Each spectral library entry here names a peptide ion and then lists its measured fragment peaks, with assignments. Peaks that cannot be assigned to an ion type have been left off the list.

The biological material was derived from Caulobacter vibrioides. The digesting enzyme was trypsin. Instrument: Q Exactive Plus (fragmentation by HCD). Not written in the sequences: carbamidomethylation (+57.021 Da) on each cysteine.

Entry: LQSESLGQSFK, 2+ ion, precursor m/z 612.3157
> 86.097;999 (imm L/I)
> 982.486;477 (y9)
> 242.150;259 (b2)
> 129.102;248 (y1-H2O)
> 225.124;196 (b2-NH3)
> 566.292;174 (y5)
> 147.113;130 (y1)
> 766.407;89 (y7)
> 101.071;82 (imm Q)
> 895.454;51 (y8)
> 120.081;51 (imm F)
> 130.086;43 (y1-NH3)
> 546.765;42 (y10-H2O++)
> 381.212;41 (y3)
> 186.087;36 (internal GQ)
> 1093.515;35 (y10-NH3)
> 294.180;33 (y2)
> 679.370;30 (y6)
> 201.124;29 (internal SL)
> 102.055;28 (imm E)
How sure: almost certain, 99%

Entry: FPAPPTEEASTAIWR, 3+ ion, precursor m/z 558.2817
> 159.091;999 (imm W)
> 175.119;630 (y1)
> 545.319;426 (y4)
> 733.397;399 (y6)
> 474.282;386 (y3)
> 646.366;244 (y5)
> 361.198;230 (y2)
> 740.363;210 (b7)
> 869.404;186 (b8)
> 120.081;157 (imm F)
> 593.306;126 (b6-H2O)
> 344.171;124 (y2-NH3)
> 804.435;120 (y7)
> 245.129;118 (b2)
> 425.204;108 (internal PPTE)
> 169.097;99 (internal PA)
> 554.245;99 (internal PPTEE)
> 611.320;94 (b6)
> 141.102;92 (internal PA-CO)
> 217.133;87 (a2)
> 278.150;71 (internal PPT-H2O)
> 625.285;68 (internal PPTEEA)
> 316.165;66 (b3)
> 241.082;42 (internal EE-H2O)
> 173.092;38 (internal TA)
> 940.445;38 (b9)
> 296.161;38 (internal PPT)
> 413.222;37 (b4)
> 933.478;33 (y8)
> 145.097;29 (internal TA-CO)
> 670.334;28 (y12-H2O++)
> 1009.467;27 (b10-H2O)
> 155.082;27 (internal TA-H2O)
> 259.093;27 (internal EE)
> 851.398;25 (b8-H2O)
> 158.092;25 (y1-NH3)
> 185.128;23 (internal AI)
How sure: almost certain, 99%

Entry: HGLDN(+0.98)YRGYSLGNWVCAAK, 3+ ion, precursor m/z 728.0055
> 822.899;999 (y14++)
> 195.088;661 (b2)
> 724.831;621 (b13++)
> 159.092;612 (imm W)
> 538.225;578 (b5)
> 1022.980;556 (y18++)
> 449.219;509 (y4)
> 218.150;415 (y2)
> 817.869;414 (b14++)
> 289.187;362 (y3)
> 867.398;290 (b15++)
> 423.199;240 (b4)
> 880.419;200 (y15++)
> 994.468;176 (y17++)
> 303.112;158 (internal CAA)
> 200.139;155 (y2-H2O)
> 308.173;130 (b3)
> 947.420;119 (b16++)
> 905.427;116 (y8)
> 1448.640;79 (b13)
> 232.075;68 (internal CA)
> 290.161;68 (b3-H2O)
> 937.922;65 (y16++)
> 1018.470;64 (b18++)
> 715.829;60 (b13-H2O++)
> 167.093;59 (a2)
> 722.013;58 (precursor-H2O+++)
> 938.910;56 (b16-NH3++)
> 548.287;50 (y5)
> 982.947;45 (b17++)
> 171.112;42 (internal GL)
> 201.125;41 (y2-NH3)
How sure: highly likely, 90%

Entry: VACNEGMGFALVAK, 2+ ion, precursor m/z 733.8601
> 133.043;999 (imm C(cam))
> 893.496;988 (y9)
> 218.150;654 (y2)
> 705.428;607 (y7)
> 275.080;439 (internal CN)
> 120.081;435 (imm F)
> 317.219;432 (y3)
> 171.113;423 (b2)
> 147.112;344 (y1)
> 129.102;334 (y1-H2O)
> 143.118;333 (a2)
> 1136.568;304 (y11)
> 1022.525;196 (y10)
> 232.075;195 (internal AC)
> 404.123;174 (internal CNE)
> 430.305;130 (y4)
> 200.139;127 (y2-H2O)
> 501.340;117 (y5)
> 201.123;116 (y2-NH3)
> 130.086;111 (y1-NH3)
> 331.143;103 (b3)
> 244.091;95 (internal NE)
How sure: almost certain, 99%